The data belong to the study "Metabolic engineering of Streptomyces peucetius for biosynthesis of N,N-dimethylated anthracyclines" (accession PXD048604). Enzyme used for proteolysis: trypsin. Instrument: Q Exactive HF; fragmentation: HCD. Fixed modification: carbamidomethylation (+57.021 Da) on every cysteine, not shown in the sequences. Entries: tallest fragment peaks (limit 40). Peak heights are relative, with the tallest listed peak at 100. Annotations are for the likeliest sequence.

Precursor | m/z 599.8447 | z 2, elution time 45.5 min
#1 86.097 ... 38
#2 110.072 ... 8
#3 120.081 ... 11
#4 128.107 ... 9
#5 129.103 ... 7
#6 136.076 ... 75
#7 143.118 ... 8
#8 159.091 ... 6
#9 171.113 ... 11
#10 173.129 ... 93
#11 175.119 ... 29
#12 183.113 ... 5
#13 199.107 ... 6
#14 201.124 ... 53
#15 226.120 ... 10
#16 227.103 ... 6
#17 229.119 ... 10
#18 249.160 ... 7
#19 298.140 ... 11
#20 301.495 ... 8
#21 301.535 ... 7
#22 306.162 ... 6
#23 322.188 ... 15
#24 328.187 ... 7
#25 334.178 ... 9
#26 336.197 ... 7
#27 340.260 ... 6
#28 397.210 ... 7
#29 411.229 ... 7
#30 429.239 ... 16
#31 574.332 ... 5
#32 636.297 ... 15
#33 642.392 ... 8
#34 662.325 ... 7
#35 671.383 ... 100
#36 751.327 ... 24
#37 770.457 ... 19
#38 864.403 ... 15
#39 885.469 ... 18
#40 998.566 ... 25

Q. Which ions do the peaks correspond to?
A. 175.119 y1; 574.332 y6; 671.383 y7; 336.197 y7²⁺; 770.457 y8; 885.469 y9; 998.566 y10; 201.124 b2; 429.239 b4; 183.113 b2-H2O; 411.229 b4-H2O; 173.129 a2; 226.120 int(PGA); 229.119 int(LD); 328.187 int(VLD); 86.097 immonium L/I

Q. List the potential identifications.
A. TVLDVPGALASR, 99%